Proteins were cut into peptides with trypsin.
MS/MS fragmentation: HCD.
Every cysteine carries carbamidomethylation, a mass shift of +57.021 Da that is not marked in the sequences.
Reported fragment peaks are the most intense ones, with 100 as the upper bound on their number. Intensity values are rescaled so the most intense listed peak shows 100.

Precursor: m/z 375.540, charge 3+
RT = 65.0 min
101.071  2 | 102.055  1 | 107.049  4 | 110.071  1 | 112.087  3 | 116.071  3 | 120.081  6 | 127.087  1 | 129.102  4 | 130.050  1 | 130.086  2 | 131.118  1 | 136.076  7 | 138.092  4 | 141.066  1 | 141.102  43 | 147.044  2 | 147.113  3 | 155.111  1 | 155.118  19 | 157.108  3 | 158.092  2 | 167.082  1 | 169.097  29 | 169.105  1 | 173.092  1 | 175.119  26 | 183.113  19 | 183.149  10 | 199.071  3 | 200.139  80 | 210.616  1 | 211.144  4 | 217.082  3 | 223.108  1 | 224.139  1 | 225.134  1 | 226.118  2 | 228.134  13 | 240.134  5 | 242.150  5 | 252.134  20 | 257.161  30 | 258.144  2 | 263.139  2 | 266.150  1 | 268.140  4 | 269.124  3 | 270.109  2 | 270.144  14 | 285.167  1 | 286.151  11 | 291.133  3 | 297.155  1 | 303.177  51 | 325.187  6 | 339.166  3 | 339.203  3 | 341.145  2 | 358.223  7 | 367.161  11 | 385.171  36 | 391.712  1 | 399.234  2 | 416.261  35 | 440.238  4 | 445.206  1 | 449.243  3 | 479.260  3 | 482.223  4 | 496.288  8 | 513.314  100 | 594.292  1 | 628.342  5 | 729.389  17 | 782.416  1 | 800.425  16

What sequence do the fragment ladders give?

The 3+ precursor ion, m/z 375.540, has neutral mass 1123.598 Da.

y ladder, read from the C-terminal end, beginning with water plus a proton (19.018):
y1 175.119: +156.101 = R
y2 303.177: +128.058 = Q
y3 416.261: +113.084 = L/I
y4 513.314: +97.053 = P
y5 628.342: +115.028 = D
y6 729.389: +101.047 = T
y7 800.425: +71.036 = A
Difference between MH+ and the last y ion: 324.18 = an unread stretch

b ladder, starting at 1.007 for a proton, read from the N-terminus:
b2 228.134: +227.127 = maybe A + R, or L/I + N, or Q + V; order not shown
b3 325.187: +97.053 = P

What the steps support is [gap 227.127]PATDPLQR; they leave the rest open. Leu and Ile weigh the same, so both are written L.

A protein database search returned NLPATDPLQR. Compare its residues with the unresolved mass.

Gap 227.127 -> NL (227.127)
Peptide mass: 1123.599 Da (calculated).

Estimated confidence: 0.99
Identified fragments:
y1 175.119
y2 303.177
y3 416.261
y4 513.314
y4^2 257.161
y5 628.342
y6 729.389
y7 800.425
y8^2 449.243
b2 228.134
b3 325.187
y1-H2O 157.108
y1-NH3 158.092
y2-H2O 285.167
y2-NH3 286.151
y3-NH3 399.234
y4-NH3 496.288
y7-H2O 782.416
y7-H2O^2 391.712
y8-H2O^2 440.238
b5-H2O 479.260
b6-H2O 594.292
a2 200.139
internal-PA-CO 141.102
internal-PA 169.097
internal-AT 173.092
internal-LP-CO 183.149
internal-TD-H2O 199.071
internal-LP 211.144
internal-TD 217.082
internal-LQ 242.150
internal-PAT-H2O 252.134
internal-PAT 270.144
internal-PLQ 339.203
internal-PATD 385.171
internal-PATDP 482.223
Q immonium 101.071
R-NH3 immonium 112.087